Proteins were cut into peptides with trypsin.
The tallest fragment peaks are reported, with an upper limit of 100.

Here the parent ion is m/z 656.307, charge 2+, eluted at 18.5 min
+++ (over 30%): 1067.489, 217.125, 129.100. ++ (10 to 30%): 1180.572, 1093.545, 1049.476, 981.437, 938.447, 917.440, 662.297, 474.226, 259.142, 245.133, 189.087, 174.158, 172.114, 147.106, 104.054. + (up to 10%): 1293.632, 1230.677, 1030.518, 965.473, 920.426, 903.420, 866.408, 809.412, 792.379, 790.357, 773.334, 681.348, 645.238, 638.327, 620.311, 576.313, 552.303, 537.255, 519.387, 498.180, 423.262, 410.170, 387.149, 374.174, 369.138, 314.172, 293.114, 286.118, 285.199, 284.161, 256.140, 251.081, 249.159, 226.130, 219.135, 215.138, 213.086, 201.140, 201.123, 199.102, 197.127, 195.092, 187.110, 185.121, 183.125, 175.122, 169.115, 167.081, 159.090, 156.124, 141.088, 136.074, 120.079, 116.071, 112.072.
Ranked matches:
#1 MLEEQEEYIK (high, 90%)
Theoretical neutral mass: 1310.6064 Da; Intensity explained: 29%; Cleavages seen: 7 of 9; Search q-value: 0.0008; Order taken from the database: Y8-K10
Annotated peaks: 104.054 (imm. M), 136.074 (imm. Y), 245.133 (b(2)), 369.138 (EEQ-H2O internal), 374.174 (b(3)), 387.149 (EEQ internal), 423.262 (y(3)), 552.303 (y(4)), 681.348 (y(5)), 792.379 (y(6)-NH3), 809.412 (y(6)), 920.426 (y(7)-H2O), 938.447 (y(7)), 1049.476 (y(8)-H2O), 1067.489 (y(8)), 1180.572 (y(9))